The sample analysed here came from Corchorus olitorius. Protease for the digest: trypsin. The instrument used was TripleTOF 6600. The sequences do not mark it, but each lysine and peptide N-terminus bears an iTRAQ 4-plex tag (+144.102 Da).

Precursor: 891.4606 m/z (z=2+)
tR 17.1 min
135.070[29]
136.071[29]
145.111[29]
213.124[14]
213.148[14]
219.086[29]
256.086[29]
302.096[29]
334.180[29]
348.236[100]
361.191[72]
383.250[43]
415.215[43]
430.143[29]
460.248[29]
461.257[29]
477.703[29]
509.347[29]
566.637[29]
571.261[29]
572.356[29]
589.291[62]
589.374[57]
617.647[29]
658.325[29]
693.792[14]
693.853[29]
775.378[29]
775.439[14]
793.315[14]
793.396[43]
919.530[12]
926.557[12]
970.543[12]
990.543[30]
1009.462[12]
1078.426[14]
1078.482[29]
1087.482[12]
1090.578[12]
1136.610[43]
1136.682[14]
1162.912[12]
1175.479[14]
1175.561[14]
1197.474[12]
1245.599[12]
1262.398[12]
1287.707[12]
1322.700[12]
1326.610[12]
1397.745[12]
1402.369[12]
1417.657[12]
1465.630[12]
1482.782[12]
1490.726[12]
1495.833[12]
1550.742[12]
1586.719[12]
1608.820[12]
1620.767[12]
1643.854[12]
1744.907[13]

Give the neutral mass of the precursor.
Neutral mass: 1780.907 Da; formula: (m/z − 1.00728) × 2.

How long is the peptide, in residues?
A total of 14 residues.

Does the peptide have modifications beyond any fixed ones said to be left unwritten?
The answer is no.

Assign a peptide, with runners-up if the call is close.
SEVEGFVGEDQLGK
Est. probability: 0.99
Other contenders: none found

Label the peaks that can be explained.
cleaved tag at 145.111; internal GED at 302.096; y2 at 348.236; b2 at 361.191; b3 at 460.248; y4-NH3 at 572.356; b4 at 589.291; y4 at 589.374; b6-H2O at 775.378; b6 at 793.396; b9 at 1078.482; y9 at 1136.610; b10-H2O at 1175.561; y11 at 1322.700; b12-NH3 at 1417.657; y13 at 1550.742

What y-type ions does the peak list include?
y2, y4, y9, y11 and y13.